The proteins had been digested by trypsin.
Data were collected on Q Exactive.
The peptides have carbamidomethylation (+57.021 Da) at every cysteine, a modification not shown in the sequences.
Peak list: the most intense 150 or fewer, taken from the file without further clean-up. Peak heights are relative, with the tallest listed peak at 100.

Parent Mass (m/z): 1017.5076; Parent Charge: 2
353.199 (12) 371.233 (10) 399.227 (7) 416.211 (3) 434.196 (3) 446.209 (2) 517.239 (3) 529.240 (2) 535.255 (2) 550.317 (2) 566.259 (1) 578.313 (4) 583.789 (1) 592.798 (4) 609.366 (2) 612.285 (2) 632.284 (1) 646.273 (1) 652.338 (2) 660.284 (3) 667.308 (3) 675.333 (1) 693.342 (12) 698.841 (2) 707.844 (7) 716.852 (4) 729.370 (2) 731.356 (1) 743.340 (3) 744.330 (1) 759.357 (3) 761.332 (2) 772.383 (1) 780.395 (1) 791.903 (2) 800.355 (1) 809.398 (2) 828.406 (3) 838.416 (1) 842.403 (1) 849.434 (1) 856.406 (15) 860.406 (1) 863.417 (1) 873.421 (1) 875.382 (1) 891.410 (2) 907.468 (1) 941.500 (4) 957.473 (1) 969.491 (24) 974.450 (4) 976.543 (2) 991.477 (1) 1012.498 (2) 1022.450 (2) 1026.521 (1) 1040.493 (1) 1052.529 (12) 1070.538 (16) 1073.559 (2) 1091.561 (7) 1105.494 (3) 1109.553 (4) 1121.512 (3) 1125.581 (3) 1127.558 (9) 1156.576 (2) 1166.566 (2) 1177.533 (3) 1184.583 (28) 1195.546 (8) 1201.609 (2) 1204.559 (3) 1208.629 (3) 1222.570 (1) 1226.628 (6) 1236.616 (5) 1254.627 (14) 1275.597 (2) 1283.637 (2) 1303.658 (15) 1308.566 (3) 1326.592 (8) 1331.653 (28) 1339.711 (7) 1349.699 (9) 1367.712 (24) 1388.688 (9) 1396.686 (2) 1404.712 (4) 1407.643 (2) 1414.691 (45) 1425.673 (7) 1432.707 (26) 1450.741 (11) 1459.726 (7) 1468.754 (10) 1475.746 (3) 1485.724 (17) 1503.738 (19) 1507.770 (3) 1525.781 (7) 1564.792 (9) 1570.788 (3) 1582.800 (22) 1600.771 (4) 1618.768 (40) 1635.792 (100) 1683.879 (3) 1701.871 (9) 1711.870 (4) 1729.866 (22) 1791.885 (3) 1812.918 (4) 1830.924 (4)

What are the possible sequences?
{"ELGVPIVMHDYLTGGFTAN": "firm, 99%"}

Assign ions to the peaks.
371.233  a4
399.227  b4
529.240  internal HDYL
566.259  y6
578.313  internal PIVMH
609.366  b6
667.308  y7
693.342  internal PIVMHD
780.395  y8
791.903  b15^2
809.398  y15-H2O^2
976.543  b9
1073.559  b10-H2O
1091.561  b10
1177.533  y11-H2O
1195.546  y11
1226.628  a11
1236.616  b11-H2O
1254.627  b11
1308.566  y12-H2O
1326.592  y12
1339.711  a12
1349.699  b12-H2O
1367.712  b12
1407.643  y13-H2O
1450.741  b13-H2O
1468.754  b13
1507.770  b14-H2O
1525.781  b14
1564.792  b15-H2O
1582.800  b15
1618.768  y15-NH3
1635.792  y15
1701.871  a16
1711.870  b16-H2O
1729.866  b16
1791.885  y17
1812.918  b17-H2O
1830.924  b17

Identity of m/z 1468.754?
That's b13 at m/z 1468.754, in other words the first 13 residues (ELGVPIVMHDYLT), charge 1+.

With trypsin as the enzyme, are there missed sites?
No.